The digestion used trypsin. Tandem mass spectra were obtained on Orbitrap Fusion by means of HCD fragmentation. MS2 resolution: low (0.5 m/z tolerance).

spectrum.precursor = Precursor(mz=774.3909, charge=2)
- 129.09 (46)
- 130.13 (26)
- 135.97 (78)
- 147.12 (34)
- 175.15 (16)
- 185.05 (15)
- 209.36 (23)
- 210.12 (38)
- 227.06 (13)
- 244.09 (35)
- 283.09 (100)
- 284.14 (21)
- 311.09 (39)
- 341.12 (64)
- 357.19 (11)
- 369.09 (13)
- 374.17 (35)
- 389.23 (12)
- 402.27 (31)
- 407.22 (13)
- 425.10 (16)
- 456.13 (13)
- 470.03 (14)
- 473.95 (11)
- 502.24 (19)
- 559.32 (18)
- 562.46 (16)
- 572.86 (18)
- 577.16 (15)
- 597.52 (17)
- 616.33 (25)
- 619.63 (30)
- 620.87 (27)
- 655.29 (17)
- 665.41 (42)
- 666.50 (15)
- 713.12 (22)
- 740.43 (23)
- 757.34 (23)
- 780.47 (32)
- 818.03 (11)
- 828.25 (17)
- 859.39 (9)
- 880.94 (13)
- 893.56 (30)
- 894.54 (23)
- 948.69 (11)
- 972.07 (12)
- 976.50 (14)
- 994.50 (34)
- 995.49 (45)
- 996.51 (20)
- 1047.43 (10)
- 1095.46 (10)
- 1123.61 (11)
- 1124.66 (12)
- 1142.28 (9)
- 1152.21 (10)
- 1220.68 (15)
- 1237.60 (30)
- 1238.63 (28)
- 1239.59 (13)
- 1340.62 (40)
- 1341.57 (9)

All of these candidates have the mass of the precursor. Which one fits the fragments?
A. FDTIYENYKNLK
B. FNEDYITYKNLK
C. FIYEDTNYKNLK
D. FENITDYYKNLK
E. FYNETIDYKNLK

(E)

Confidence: confident, 99%
Ions assigned:
129.09: y1-H2O
135.97: imm(Y)
147.12: y1
283.09: a2
311.09: b2
357.19: y3-NH3
374.17: y3
407.22: b3-H2O
425.10: b3
502.24: y4
562.46: y9^2+
619.63: y10^2+
655.29: b5
665.41: y5
666.50: y5 isotope
780.47: y6
893.56: y7
976.50: y8-H2O
994.50: y8
1123.61: y9
1237.60: y10
1238.63: y10 isotope